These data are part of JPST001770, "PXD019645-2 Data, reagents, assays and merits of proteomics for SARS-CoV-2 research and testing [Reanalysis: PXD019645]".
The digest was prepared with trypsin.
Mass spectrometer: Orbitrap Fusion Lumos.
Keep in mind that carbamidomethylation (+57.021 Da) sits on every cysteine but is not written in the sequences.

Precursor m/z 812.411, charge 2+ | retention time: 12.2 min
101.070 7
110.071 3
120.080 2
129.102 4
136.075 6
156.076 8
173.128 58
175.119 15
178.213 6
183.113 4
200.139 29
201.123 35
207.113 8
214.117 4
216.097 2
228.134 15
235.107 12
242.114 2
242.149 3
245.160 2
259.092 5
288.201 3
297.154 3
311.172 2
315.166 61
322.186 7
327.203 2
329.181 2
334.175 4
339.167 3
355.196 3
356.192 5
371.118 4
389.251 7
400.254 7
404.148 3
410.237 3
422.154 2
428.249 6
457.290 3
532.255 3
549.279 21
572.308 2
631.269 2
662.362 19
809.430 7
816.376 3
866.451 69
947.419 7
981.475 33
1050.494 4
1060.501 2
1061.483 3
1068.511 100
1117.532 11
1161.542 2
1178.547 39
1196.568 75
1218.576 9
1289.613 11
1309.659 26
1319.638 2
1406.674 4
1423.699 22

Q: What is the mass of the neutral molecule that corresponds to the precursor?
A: M = (m/z − 1.00728) × 2 = 1622.807 Da.

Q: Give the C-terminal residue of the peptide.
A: Arginine, R.

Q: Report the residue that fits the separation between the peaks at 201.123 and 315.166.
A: The peaks are 114.043 apart, matching asparagine (N) with residue mass 114.043.

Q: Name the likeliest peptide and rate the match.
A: TVNLQSDGFICTIR, probability 99%

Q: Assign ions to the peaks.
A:
* 101.070 = immonium Q
* 120.080 = immonium F
* 173.128 = a2
* 175.119 = y1
* 183.113 = b2-H2O
* 200.139 = internal NL-CO
* 201.123 = b2
* 214.117 = internal VN
* 216.097 = internal QS
* 228.134 = internal NL
* 242.149 = internal LQ
* 288.201 = y2
* 297.154 = b3-H2O
* 311.172 = internal LQS-H2O
* 315.166 = b3
* 327.203 = internal VNL
* 329.181 = internal LQS
* 356.192 = internal NLQ
* 389.251 = y3
* 400.254 = a4
* 410.237 = b4-H2O
* 428.249 = b4
* 532.255 = y4-NH3
* 549.279 = y4
* 662.362 = y5
* 809.430 = y6
* 866.451 = y7
* 981.475 = y8
* 1050.494 = y9-H2O
* 1068.511 = y9
* 1196.568 = y10
* 1309.659 = y11
* 1406.674 = y12-NH3
* 1423.699 = y12